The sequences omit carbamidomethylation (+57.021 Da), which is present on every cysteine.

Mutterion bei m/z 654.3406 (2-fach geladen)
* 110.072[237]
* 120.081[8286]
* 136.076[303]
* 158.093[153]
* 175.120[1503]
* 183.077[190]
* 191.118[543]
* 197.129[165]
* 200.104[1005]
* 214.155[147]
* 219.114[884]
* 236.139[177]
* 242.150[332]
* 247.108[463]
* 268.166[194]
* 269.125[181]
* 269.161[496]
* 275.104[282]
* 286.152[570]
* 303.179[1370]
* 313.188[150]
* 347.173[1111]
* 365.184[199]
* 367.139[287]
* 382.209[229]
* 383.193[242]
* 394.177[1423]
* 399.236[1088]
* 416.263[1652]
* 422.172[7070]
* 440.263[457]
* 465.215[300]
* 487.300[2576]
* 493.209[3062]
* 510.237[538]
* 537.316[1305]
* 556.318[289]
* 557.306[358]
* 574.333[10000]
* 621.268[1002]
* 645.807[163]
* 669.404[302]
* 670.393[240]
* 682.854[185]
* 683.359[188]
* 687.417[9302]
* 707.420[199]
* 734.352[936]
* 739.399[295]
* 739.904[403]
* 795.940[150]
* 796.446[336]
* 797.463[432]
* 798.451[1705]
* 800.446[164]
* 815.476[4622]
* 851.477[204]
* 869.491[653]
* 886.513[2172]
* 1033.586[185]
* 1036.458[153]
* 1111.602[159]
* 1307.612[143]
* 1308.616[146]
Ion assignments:
- 175.120: y1 +R
- 303.179: y2 +Q
- 416.263: y3 +L
- 487.300: y4 +A
- 574.333: y5 +S
- 687.417: y6 +L
- 815.476: y7 +Q
- 886.513: y8 +A
- 1033.586: y9 +F
- 275.104: b2 +[Gln->pyro-Glu]-QY
- 422.172: b3 +F
- 493.209: b4 +A
- 621.268: b5 +Q
- 734.352: b6 +L
- 158.093: y1-NH3
- 286.152: y2-NH3
- 399.236: y3-NH3
- 556.318: y5-H2O
- 557.306: y5-NH3
- 669.404: y6-H2O
- 670.393: y6-NH3
- 797.463: y7-H2O
- 798.451: y7-NH3
- 869.491: y8-NH3
- 247.108: a2
- 394.177: a3
- 465.215: a4
- 191.118: internal FA-CO
- 200.104: internal AQ
- 214.155: internal QL-CO
- 219.114: internal FA
- 242.150: internal QL
- 313.188: internal AQL
- 347.173: internal FAQ
- 510.237: internal YFAQ
- 120.081: imm. F
- 136.076: imm. Y
Top hit: [Gln->pyro-Glu]-QYFAQLSALQR
Reliability: 0.99
Modifications: cyclisation to pyroglutamate on the N-terminus; Calculated monoisotopic mass: 1306.6670 Da; Precursor mass error: -0.3 ppm; Bond coverage: 9 of 10; Taxon: Homo sapiens; Observed mass: 1306.667 Da; Order taken from the database: Q1-Y2

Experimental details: The sample under study is from Homo sapiens. Tandem mass spectra were obtained by HCD.